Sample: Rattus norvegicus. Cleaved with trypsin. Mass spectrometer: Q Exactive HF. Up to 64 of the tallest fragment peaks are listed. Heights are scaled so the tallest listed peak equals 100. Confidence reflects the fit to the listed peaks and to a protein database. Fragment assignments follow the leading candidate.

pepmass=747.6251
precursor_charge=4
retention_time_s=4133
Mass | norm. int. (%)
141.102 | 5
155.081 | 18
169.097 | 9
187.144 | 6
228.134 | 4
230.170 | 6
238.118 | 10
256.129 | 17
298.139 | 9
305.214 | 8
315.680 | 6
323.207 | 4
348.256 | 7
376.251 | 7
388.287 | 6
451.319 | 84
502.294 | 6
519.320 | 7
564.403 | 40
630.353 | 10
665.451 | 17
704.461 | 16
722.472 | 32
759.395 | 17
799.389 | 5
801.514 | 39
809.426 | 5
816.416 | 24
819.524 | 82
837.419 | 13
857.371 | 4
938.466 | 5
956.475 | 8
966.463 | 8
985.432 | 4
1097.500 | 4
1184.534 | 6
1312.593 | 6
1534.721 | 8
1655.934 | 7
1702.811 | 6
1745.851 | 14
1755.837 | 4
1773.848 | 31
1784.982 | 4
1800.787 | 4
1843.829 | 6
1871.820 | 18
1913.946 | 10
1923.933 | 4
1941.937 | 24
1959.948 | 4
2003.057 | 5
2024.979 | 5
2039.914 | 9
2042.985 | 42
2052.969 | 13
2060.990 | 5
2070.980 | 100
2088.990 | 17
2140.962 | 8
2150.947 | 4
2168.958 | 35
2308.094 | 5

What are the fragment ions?
b19-H3PO4 at 2070.980; y1 at 451.319; y5 at 819.524; y2 at 564.403; y5-H2O at 801.514; b19 at 2168.958; y4 at 722.472; b16-H3PO4 at 1773.848; b6-H3PO4 at 816.416; b18-H3PO4 at 1941.937; internal PG at 155.081; b16 at 1871.820; internal PGT at 256.129; b5-H3PO4 at 759.395; y3 at 665.451; y4-H2O at 704.461; b4-H3PO4 at 630.353; internal PGT-H2O at 238.118; internal PAE at 298.139; internal PA at 169.097; b18 at 2039.914; b13-H3PO4 at 1534.721; a19 at 2140.962; whole tag at 305.214; y14 at 1655.934; b1 at 376.251; a1 at 348.256; b3-H3PO4 at 502.294; a16 at 1843.829; b15-H3PO4 at 1702.811; internal PA-CO at 141.102; y17 at 2003.057; b7 at 985.432; y15 at 1784.982; b19-H2O at 2150.947; b15 at 1800.787; b5 at 857.371

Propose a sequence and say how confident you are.
(tmtpro)-AGS(ph)QEGASMEGSRPAAPAEPGTLK(tmtpro)
Conf.: 99%
Runners-up: nothing close

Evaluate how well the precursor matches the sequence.
The m/z calculates to 747.6252, so the error is -0.1 ppm.

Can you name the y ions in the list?
y1, y2, y3, y4, y5, y14, y15 and y17.